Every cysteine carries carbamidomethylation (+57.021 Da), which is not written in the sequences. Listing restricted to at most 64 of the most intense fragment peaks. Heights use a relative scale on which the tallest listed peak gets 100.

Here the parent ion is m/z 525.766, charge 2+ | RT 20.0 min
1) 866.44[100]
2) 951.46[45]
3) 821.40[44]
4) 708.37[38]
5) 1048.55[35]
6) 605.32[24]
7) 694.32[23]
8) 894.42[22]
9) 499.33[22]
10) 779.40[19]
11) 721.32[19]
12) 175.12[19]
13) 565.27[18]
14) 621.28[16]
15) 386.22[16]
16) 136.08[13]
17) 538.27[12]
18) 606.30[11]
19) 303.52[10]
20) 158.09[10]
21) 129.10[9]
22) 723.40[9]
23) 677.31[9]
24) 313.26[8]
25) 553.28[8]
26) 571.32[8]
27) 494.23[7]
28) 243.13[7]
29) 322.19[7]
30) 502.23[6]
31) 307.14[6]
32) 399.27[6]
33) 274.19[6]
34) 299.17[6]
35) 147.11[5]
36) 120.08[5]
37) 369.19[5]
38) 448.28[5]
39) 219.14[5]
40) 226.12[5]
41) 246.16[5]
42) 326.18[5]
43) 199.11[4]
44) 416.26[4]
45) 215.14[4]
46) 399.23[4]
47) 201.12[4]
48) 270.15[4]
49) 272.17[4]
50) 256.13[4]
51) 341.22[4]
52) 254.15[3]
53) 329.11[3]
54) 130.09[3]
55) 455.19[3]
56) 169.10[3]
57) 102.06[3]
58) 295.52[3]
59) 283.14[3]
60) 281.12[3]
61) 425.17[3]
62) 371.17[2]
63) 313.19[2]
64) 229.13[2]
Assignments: [(175.12, "y1 +R"), (322.19, "y2 +F"), (565.27, "y4 +NE"), (283.14, "y4^2"), (694.32, "y5 +E"), (894.42, "y7 +SI"), (951.46, "y8 +G"), (158.09, "y1-17"), (226.12, "b3-18"), (129.10, "a2"), (102.06, "imm E"), (120.08, "imm F")]
Candidate sequences:
1. VGSIENEFR | 0.98
PTMs: none; Elemental formula: C45H71N13O16; Monoisotopic mass: 1049.5142 Da; Explained intensity: 23%; Backbone bonds with an ion: 6 of 8; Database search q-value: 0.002; Protein match: tRNA (guanine(37)-N1)-methyltransferase (CHLRE_16g672041v5, A0A2K3CU03); Species: Chlamydomonas reinhardtii; Order not shown by the fragments: S3-I4, N6-E7

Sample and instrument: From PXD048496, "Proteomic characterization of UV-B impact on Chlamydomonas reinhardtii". The specimen is from Chlamydomonas reinhardtii. Digestion protease: trypsin. Acquisition instrument: Q Exactive HF.